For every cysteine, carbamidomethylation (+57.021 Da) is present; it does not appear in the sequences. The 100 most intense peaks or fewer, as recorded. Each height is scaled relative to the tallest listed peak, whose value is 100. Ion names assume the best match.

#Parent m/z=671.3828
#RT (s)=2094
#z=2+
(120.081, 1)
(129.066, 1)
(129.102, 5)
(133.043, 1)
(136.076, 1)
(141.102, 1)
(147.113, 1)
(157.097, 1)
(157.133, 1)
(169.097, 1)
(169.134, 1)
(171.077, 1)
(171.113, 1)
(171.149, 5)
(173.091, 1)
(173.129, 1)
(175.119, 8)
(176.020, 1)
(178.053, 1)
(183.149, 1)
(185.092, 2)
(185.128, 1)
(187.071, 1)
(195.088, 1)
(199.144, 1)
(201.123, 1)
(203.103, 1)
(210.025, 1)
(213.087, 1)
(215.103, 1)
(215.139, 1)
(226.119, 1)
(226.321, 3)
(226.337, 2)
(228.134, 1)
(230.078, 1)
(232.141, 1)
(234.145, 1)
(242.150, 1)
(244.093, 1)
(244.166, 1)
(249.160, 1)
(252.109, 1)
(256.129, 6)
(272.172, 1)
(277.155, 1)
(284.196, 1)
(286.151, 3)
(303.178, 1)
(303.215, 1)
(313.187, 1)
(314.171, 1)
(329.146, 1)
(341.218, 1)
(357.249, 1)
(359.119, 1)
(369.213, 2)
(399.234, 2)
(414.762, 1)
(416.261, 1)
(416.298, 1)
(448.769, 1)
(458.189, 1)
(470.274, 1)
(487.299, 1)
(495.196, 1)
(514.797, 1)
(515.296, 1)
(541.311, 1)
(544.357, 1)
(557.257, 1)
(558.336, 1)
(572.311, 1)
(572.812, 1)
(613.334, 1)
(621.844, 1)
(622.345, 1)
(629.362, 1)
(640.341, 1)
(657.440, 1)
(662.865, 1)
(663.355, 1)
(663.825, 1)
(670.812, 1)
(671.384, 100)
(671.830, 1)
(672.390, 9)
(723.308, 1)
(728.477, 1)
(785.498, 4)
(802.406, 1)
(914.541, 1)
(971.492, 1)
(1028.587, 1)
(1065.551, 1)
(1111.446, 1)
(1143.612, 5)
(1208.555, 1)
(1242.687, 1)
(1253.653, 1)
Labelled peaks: 175.119 y1; 303.215 y2; 416.298 y3; 544.357 y4; 657.440 y5; 728.477 y6; 785.498 y7; 914.541 y8; 1028.587 y9; 514.797 y9(2+); 1143.612 y10; 572.311 y10(2+); 1242.687 y11; 621.844 y11(2+); 199.144 b2; 314.171 b3; 557.257 b5; 448.769 y8-18(2+); 613.334 y11-17(2+); 171.149 a2; 662.865 precursor-17(2+); 242.150 GAL internal; 313.187 ALQ internal; 329.146 VDN internal; 359.119 DNE internal; 458.189 VDNE internal; 515.296 y9(2+) isotope; 572.812 y10(2+) isotope; 622.345 y11(2+) isotope
Peptide matches:
1. VVDNEGALQLKR - 90%
Modifications: none | Calculated monoisotopic mass: 1340.7412 Da | Precursor mass error: +7.3 ppm

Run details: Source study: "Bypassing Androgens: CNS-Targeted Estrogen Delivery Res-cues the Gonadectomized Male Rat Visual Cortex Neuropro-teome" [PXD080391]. Organism(s): Rattus norvegicus. The sample: strain: Brown Norway; material: visual cortex; treatment: orchiectomy. Proteolytic enzyme: trypsin. Which instrument? Orbitrap Exploris 480.